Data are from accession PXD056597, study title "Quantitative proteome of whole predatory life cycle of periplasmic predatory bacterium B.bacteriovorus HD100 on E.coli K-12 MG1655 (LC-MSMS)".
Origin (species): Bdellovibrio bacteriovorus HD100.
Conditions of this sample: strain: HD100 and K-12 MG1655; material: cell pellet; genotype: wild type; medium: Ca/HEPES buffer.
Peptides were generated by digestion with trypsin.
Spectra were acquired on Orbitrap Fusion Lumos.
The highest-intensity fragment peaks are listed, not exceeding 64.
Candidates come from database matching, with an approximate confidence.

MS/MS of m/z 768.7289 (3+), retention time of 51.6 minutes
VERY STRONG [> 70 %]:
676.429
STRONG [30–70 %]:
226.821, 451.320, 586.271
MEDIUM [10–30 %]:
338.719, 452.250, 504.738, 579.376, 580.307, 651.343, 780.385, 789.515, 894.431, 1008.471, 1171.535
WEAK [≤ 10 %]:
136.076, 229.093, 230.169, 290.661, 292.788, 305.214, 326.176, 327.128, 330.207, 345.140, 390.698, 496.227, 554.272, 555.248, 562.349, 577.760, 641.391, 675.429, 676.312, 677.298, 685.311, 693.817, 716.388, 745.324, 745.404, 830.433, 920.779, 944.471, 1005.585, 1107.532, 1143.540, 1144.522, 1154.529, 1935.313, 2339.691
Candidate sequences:
  (+304.21)-M(+15.99)QAENNYQSELPQK(+304.21), weak
  (+304.21)-M(+15.99)QAENNYQSEIPQK(+304.21), very weak
Precursor neutral mass: 2303.165 Da
Labelled peaks for the leading candidate:
136.076  Y immonium
229.093  int NN
305.214  whole tag
327.128  int QSE-H2O
330.207  y3-NH3(2+)
338.719  y3(2+)
345.140  int QSE
451.320  y1
452.250  b1
562.349  y2-NH3
579.376  y2
580.307  b2
651.343  b3
676.429  y3
716.388  b4-CH4SO
780.385  b4
789.515  y4
830.433  b5-CH4SO
894.431  b5
944.471  b6-CH4SO
1005.585  y6
1008.471  b6
1107.532  b7-CH4SO
1143.540  a7
1171.535  b7